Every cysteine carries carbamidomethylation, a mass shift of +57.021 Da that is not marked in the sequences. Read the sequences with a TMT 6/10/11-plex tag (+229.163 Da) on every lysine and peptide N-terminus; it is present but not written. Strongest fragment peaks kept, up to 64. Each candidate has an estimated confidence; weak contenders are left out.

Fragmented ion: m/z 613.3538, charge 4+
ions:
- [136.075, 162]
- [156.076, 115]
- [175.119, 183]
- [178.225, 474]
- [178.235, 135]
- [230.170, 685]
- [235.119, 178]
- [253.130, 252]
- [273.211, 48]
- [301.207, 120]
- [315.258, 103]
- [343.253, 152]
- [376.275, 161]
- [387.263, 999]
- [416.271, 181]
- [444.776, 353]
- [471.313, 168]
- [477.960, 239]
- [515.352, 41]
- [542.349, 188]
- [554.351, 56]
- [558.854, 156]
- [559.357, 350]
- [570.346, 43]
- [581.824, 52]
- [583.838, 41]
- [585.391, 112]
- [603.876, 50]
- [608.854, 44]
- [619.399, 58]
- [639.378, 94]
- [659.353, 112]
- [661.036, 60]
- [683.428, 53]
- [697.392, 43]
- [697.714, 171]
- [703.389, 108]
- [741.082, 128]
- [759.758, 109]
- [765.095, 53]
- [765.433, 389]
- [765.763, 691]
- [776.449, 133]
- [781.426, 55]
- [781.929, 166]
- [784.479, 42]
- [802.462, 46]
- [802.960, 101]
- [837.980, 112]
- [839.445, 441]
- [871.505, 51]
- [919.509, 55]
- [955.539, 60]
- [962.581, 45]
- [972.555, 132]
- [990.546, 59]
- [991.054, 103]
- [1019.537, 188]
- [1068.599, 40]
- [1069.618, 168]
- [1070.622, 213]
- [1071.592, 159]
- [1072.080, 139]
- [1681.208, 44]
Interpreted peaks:
* 175.119 = y1
* 387.263 = y4^2
* 444.776 = y5^2
* 477.960 = y8^3
* 802.462 = y10^2
* 837.980 = y11^2
* 919.509 = y12^2
* 990.546 = y14^2
* 703.389 = y15^3
* 343.253 = b1
* 471.313 = b2
* 542.349 = b3
* 776.449 = b5
* 1019.537 = b8
* 781.929 = b11^2
* 839.445 = b12^2
* 515.352 = y2-17
* 765.433 = y9-17^2
* 315.258 = a1
* 608.854 = prec-18^4
* 659.353 = int DKAD
* 136.075 = immonium Y
* 230.170 = whole tag
* 991.054 = y14^2+i
Sequences that fit:
1. LQAAYAGDKADDIQKR	99%
Neutral mass: 2449.386 Da

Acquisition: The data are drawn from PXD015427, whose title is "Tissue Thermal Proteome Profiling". The sample comes from Rattus norvegicus. Thermal proteome profiling is applied to tissues from animals dosed with the histone deacetylase inhibitor panobinostat, and to whole blood, to map proteome-wide thermal stability and organ-specific target and off-target engagement. Samples heated across a temperature range are multiplexed with TMT10 labels, so each run holds several temperature points. Digest: trypsin. The peptide ions were fragmented by HCD; the mass spectrometer was Q Exactive.